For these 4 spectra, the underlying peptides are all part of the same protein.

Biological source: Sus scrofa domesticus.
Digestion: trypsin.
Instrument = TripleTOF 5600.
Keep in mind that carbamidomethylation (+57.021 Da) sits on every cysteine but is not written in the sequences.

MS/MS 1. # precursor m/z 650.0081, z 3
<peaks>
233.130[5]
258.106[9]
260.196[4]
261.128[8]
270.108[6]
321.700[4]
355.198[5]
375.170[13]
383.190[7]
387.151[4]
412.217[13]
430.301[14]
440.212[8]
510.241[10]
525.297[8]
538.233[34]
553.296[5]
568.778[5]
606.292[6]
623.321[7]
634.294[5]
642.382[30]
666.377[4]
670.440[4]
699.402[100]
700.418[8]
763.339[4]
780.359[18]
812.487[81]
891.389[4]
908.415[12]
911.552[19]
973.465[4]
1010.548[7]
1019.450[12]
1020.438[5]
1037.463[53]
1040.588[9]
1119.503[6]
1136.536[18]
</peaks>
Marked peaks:
233.13,a2
258.11,EQ internal
260.20,y2
261.13,b2
270.11,GPD internal
321.70,y6^2+
375.17,b3
383.19,IGPD internal
387.15,EQE internal
430.30,y4
510.24,a4
538.23,b4
634.29,b5-NH3
642.38,y6
699.40,y7
763.34,b6-NH3
780.36,b6
812.49,y8
891.39,b7-NH3
908.42,b7
911.55,y9
973.47,b8-CH4SO
1019.45,b8-H2O
1020.44,b8-NH3
1037.46,b8
1040.59,y10
1119.50,b9-NH3
1136.54,b9
First choice: M[+15.9949]LNYIEQEVIGPDGLIK
Assignment confidence: very strong

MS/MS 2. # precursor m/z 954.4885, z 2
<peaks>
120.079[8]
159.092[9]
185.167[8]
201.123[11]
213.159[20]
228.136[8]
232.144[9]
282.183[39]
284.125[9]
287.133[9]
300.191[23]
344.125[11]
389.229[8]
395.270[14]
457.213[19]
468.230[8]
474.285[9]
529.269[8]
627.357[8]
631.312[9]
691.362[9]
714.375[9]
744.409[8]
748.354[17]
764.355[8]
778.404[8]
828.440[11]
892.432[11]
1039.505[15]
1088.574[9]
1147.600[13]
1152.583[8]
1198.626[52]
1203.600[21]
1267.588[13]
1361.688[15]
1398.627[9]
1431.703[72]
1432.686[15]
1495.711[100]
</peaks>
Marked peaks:
120.08,immonium F
185.17,a2
201.12,LS internal
213.16,b2
232.14,y2
282.18,b3-H2O
300.19,b3
344.13,PMD internal
395.27,b4-H2O
457.21,LPMD internal
627.36,y6-CH4SO
691.36,y6
748.35,y13^2+
892.43,y8
1039.51,y9
1152.58,y10
1267.59,y11
1398.63,y12
1431.70,y13-CH4SO
1495.71,y13
First choice: VLSLPMDLFNSVM[+15.9949]NVGR
Assignment confidence: very strong

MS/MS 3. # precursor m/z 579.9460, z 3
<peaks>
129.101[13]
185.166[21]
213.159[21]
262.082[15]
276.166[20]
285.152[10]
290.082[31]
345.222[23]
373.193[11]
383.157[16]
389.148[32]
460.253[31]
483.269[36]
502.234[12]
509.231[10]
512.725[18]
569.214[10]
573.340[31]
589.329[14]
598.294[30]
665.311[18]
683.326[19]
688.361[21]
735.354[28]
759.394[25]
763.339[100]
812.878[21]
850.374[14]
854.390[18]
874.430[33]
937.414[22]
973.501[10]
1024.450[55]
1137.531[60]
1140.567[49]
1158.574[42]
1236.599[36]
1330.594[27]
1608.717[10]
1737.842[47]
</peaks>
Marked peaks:
185.17,a2
213.16,b2
290.08,CE internal
373.19,b3
389.15,VCE internal
483.27,y5
502.23,b4
509.23,y14^3+
512.73,y10^2+
598.29,y6
683.33,y13^2+
735.35,y7
763.34,y14^2+
812.88,y15^2+
850.37,y8
937.41,y9
1024.45,y10
1137.53,y11
1236.60,y12
First choice: IVCEVLSSDHDGGPPR
Assignment confidence: very strong

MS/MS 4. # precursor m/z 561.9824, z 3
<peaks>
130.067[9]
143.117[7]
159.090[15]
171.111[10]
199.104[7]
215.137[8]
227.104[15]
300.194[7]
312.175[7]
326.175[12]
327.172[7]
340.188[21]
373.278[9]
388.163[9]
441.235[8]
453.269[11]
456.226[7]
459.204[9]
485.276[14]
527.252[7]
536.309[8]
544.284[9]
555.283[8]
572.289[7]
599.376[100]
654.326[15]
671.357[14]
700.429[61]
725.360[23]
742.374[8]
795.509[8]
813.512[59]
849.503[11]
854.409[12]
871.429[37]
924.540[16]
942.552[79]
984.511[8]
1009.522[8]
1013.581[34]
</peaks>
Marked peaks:
143.12,a2
159.09,immonium W
171.11,b2
215.14,LT internal
227.10,PE internal
300.19,y5^2+
340.19,PEL internal
373.28,y3
388.16,SNW internal
441.24,ELTP internal
453.27,PELL internal
485.28,b5
599.38,y5
654.33,b6-NH3
671.36,b6
700.43,y6
725.36,b7-NH3
742.37,b7
795.51,y7-H2O
813.51,y7
854.41,b8-NH3
871.43,b8
924.54,y8-H2O
942.55,y8
984.51,b9
1013.58,y9
First choice: VALSNWAELTPELLK
Assignment confidence: very strong

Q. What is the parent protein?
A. Rhophilin associated tail protein 1 (ROPN1, I3LT05).

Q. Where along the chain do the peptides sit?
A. VALSNWAELTPELLK (59-73), VLSLPMDLFNSVMNVGR (96-112), IVCEVLSSDHDGGPPR (140-155), MLNYIEQEVIGPDGLIK (183-199).

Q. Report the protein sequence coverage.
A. Coverage 31% (65/212 residues).